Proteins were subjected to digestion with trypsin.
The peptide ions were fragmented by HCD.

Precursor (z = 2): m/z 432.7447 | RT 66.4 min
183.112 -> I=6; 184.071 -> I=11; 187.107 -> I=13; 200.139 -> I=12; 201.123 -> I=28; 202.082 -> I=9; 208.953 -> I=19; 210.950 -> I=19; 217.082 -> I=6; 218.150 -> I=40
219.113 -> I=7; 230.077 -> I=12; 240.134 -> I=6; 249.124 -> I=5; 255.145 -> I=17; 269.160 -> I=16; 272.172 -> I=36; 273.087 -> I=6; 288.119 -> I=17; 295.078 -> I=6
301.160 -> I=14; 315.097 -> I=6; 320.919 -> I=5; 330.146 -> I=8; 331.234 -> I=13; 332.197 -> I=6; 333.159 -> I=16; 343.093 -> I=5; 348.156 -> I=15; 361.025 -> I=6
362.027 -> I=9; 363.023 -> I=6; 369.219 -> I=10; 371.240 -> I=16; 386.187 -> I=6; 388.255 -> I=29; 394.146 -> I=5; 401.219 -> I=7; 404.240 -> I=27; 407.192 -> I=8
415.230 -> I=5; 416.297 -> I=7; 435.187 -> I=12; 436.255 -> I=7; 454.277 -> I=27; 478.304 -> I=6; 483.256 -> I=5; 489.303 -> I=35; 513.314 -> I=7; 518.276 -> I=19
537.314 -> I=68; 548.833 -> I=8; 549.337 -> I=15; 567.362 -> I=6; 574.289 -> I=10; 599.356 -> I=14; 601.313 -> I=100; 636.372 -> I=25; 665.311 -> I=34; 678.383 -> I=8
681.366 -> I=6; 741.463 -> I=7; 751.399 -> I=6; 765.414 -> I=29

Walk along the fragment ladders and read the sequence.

The precursor, m/z 432.7447 with charge state 2+, has neutral mass 863.475 Da.

y ions read from the C-terminal end; the starting point is water plus a proton (19.018):
y2 218.150: +199.132 = a mass that would fit A + K
y3 331.234: +113.084 = L/I
y4 478.304: +147.070 = F
y5 549.337: +71.033 = A
y6 678.383: +129.046 = E
y7 765.414: +87.031 = S
Last y -> MH+ (whole peptide): 99.07 = V

These steps get as far as VSEAFL{199.132}, leaving the gaps open. Read L as L or I.

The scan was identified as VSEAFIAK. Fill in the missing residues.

199.132: AK, 199.132 by calculation
Peptide mass: 863.475 Da (calculated).

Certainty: 99%
What each peak is:
ion	m/z
b(2)	187.11
y(2)-H2O	200.14
y(2)-NH3	201.12
y(2)	218.15
y(3)	331.23
y(4)	478.30
y(5)	549.34
y(6)	678.38
y(7)	765.41
Likely interfering peptide: NDFTGLAK (2+, m/z 433.22): b(2) 230.08, y(4) 388.26, y(5) 489.30, y(6) 636.37, y(7) 751.40